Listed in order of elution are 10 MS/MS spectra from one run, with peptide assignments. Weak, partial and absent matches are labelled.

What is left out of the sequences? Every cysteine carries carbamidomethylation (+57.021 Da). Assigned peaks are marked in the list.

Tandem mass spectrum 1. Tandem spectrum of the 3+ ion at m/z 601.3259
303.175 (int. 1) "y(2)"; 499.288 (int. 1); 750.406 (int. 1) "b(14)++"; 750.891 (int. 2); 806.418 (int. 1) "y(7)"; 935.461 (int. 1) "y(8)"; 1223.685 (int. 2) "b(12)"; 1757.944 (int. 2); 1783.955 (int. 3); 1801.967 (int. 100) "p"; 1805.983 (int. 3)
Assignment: RRPATLTAEGVAFEQR
Conf.: highly likely
Also possible: nothing close

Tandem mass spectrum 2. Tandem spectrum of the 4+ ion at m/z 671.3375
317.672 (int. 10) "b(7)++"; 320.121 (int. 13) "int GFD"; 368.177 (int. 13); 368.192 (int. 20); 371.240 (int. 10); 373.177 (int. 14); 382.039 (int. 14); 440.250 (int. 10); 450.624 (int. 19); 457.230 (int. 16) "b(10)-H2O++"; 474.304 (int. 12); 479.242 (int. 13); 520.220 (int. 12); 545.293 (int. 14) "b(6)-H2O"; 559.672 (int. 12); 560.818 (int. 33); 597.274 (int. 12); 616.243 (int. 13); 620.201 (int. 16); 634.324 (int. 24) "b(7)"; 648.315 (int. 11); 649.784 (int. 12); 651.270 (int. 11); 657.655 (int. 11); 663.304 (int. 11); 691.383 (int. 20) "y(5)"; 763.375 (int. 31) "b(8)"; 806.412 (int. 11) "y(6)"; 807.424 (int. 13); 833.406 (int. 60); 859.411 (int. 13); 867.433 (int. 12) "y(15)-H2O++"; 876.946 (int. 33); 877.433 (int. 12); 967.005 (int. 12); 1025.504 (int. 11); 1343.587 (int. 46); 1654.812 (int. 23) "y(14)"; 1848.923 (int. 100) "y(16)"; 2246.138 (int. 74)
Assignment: VGAHTPAEAPPTGFDDKKGDFQLQR
Conf.: highly likely
Also possible: nothing close

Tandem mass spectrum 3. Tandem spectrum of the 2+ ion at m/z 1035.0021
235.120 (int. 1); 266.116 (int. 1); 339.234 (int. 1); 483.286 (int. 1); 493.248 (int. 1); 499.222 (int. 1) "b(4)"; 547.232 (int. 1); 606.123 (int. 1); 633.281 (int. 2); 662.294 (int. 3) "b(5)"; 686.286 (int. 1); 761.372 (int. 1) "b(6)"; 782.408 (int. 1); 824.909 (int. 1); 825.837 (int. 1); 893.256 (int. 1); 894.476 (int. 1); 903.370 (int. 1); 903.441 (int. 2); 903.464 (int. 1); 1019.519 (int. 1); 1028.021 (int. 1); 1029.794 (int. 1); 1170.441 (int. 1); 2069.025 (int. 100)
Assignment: TYPHYVTQEGVLGAEYNK
Conf.: about even
Also possible: nothing close

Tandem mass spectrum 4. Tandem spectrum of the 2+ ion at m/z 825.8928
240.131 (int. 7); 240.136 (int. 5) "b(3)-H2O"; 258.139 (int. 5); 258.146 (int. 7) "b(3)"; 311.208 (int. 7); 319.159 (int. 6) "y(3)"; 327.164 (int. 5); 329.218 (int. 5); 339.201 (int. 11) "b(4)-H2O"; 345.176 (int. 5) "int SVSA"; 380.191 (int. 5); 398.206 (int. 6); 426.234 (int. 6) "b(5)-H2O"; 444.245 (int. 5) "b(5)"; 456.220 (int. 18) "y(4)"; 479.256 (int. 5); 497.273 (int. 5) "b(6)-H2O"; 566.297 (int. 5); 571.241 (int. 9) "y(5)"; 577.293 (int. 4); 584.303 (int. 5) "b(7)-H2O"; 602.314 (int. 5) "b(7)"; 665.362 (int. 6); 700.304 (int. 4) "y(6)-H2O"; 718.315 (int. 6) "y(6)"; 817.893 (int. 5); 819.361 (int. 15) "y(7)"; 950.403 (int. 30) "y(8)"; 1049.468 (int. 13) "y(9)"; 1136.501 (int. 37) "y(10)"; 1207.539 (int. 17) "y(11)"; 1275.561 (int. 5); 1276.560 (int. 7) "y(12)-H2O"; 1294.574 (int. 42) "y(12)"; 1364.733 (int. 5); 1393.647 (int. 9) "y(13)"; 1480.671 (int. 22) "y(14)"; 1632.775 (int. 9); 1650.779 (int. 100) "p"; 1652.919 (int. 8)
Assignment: GISVSASVMTFDHDGK
Conf.: almost certain
Also possible: nothing close

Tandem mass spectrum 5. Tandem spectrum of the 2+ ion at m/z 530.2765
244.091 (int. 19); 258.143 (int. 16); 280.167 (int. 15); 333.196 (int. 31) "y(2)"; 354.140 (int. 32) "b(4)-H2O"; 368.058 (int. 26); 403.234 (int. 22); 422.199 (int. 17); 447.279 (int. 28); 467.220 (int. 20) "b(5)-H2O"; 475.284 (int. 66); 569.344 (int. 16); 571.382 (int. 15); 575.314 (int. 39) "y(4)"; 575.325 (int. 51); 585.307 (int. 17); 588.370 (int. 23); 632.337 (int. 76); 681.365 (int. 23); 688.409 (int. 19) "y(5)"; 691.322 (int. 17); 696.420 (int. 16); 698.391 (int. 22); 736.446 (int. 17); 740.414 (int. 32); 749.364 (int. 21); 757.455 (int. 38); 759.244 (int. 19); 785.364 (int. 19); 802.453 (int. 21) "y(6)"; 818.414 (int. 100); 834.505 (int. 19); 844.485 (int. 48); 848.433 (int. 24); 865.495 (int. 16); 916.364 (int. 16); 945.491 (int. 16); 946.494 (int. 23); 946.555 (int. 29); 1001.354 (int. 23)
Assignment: EGANIELWK
Conf.: highly likely
Also possible: nothing close

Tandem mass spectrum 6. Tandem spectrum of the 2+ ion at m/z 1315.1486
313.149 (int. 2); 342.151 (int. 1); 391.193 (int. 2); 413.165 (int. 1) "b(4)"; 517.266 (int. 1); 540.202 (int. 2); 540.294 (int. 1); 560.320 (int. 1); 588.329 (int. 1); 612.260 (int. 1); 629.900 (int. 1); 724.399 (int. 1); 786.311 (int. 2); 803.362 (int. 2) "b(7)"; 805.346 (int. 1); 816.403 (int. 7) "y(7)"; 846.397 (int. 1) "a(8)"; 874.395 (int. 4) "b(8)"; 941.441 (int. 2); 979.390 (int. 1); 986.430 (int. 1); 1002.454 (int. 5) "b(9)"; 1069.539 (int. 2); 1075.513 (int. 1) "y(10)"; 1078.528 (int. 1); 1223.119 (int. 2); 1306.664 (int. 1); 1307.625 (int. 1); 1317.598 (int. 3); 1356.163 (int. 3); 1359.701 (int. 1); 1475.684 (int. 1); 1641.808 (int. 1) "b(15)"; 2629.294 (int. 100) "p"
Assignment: ADPENYIAQPTIQLSTAPCLVDGR
Conf.: highly likely
Also possible: nothing close

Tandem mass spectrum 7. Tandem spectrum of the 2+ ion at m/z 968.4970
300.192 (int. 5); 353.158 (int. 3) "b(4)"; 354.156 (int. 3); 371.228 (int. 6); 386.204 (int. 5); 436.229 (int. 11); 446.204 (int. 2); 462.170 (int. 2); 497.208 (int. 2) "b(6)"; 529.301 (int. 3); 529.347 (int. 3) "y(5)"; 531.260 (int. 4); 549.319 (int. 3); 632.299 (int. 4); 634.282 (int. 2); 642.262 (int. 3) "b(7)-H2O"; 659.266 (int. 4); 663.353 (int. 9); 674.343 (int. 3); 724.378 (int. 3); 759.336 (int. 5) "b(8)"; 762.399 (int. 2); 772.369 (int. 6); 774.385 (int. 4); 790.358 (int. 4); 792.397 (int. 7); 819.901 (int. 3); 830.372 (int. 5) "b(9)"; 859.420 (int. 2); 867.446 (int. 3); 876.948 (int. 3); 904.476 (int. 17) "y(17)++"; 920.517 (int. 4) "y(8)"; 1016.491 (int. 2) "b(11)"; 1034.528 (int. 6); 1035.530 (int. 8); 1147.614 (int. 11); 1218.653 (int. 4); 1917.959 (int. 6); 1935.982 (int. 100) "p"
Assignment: GAHSGSYVASVLYDAGLIR
Conf.: highly likely
Also possible: nothing close
Likely co-fragmented peptide: SVLACTSALELENLNFR/2 at m/z 968.99, with b(3) 300.192, b(4) 371.228, y(3) 436.229, b(5) 531.260, y(5) 663.353, y(6) 792.397, y(8) 1034.528, y(9) 1147.614, y(10) 1218.653

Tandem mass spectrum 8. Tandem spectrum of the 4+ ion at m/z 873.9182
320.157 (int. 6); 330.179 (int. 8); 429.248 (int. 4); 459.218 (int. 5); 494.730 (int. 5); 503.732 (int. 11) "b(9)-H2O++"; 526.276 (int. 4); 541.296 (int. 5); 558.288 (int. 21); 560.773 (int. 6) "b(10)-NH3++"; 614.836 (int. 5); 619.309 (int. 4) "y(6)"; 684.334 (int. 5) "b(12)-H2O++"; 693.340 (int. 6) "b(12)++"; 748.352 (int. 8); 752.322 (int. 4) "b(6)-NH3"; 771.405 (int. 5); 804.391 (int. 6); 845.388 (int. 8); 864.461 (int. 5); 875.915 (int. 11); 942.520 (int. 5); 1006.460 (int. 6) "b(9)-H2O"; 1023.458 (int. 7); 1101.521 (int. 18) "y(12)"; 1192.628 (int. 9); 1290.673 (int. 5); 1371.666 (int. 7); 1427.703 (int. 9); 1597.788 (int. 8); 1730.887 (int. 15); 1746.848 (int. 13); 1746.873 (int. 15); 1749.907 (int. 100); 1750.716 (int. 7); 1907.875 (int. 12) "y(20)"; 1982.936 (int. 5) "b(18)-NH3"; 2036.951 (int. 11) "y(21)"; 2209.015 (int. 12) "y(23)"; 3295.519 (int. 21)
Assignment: QVHWSMGPTLFTAETEALYASAPAADGAGKDDGK
Conf.: about even
Also possible: nothing close

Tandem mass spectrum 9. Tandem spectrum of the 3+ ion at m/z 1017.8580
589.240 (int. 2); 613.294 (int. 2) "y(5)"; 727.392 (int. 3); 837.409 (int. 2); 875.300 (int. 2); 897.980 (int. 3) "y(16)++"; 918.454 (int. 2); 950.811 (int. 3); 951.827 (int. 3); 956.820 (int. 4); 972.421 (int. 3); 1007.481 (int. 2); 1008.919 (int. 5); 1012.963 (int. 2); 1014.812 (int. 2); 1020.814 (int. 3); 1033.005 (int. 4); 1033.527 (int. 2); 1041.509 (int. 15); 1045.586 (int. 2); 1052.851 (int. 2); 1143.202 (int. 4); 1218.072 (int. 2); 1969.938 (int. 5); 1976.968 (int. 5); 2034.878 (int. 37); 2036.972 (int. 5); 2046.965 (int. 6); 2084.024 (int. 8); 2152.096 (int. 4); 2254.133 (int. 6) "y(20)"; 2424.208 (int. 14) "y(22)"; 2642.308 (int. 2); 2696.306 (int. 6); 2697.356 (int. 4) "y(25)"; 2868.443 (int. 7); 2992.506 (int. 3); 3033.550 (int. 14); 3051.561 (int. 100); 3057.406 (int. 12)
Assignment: ALGLGTDGLTDQDIAQIKDTAEVITHAER
Conf.: about even
Also possible: nothing close

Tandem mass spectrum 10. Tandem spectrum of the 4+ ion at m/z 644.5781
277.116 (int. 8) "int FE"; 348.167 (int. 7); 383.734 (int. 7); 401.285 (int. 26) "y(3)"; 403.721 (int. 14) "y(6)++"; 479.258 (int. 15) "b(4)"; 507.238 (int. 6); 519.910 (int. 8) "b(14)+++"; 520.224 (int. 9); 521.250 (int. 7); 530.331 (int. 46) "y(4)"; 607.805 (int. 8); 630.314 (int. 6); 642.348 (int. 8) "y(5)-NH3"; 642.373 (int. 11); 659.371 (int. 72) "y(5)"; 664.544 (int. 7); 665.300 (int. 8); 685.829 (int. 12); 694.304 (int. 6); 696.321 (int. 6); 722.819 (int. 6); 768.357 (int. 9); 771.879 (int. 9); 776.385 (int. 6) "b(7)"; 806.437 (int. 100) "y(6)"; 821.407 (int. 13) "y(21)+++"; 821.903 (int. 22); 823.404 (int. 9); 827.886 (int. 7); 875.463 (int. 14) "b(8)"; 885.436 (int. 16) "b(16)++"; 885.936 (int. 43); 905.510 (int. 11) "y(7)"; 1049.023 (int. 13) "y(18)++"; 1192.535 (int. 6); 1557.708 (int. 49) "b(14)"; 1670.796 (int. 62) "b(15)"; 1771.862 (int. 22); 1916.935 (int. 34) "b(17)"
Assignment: IDLHPEAVDNHQMGLVFEELIR
Conf.: highly likely
Also possible: nothing close

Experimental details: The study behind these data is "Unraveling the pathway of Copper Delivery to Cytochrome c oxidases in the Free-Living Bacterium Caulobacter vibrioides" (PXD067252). The sample was sourced from Caulobacter vibrioides NA1000. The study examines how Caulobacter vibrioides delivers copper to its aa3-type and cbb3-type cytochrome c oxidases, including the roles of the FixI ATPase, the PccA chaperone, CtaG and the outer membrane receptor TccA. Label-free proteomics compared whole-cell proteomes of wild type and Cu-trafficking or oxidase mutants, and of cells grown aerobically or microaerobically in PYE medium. Recorded for this sample: strain: NA1000; material: whole cells. The digestion used trypsin. Instrument | timsTOF Pro.